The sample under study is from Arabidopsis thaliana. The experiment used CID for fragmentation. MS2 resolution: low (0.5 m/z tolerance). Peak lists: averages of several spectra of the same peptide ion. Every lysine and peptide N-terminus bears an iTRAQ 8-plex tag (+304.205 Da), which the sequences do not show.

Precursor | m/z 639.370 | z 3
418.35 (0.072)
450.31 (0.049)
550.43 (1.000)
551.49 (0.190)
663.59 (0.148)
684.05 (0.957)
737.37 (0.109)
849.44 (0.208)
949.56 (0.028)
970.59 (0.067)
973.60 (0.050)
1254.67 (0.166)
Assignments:
y2	550.43
b10^2	684.05
y5	849.44
y2+i	551.49
y3	663.59
b1	418.35
Plausible peptides:
#1 LVYTNDGGEIVK (0.90)
Modified residues: only the fixed ones
Elemental formula: C72[13C]14H142N20[15N]2O26
Cleavages seen: 4 of 11
Species: Arabidopsis thaliana
Stretches of unproven order: V2-G7, G8-E9, V11-K12